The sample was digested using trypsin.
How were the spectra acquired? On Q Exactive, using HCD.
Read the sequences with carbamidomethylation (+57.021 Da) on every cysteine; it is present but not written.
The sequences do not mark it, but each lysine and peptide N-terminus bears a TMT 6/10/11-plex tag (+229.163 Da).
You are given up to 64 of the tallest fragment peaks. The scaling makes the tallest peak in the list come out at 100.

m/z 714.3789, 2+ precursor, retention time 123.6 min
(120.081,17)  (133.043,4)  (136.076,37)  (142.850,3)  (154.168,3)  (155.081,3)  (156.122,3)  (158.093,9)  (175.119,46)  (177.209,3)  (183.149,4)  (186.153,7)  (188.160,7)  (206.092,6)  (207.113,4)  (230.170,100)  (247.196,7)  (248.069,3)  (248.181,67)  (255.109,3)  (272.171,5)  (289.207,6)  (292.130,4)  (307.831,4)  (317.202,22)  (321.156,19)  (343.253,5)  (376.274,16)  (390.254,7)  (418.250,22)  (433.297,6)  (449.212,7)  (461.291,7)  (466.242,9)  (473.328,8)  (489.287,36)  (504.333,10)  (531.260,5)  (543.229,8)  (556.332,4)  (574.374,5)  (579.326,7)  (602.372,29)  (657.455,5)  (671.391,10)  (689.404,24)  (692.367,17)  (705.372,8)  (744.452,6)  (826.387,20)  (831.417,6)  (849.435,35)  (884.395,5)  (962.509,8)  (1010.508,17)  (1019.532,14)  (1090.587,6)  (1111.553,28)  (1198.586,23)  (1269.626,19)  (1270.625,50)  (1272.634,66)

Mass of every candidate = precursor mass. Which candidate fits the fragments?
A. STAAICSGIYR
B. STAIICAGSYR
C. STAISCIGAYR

Option C. b and y ions that find a matching peak: 7 for A, 9 for B and 13 for C.

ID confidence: near certain
Assigned peaks:
175.119: y_1
466.242: y_4
579.326: y_5
826.387: y_7
1010.508: y_9
1111.553: y_10
317.202: b_1
418.250: b_2
489.287: b_3
602.372: b_4
689.404: b_5
849.435: b_6
1019.532: b_8
158.093: y_1-NH3
321.156: y_2-NH3
449.212: y_4-NH3
671.391: b_5-H2O
831.417: b_6-H2O
289.207: a_1
390.254: a_2
461.291: a_3
574.374: a_4
705.372: prec-H2O²⁺
248.069: internal-SC
292.130: internal-GAY
133.043: immonium C(cam)
136.076: immonium Y
230.170: cleaved tag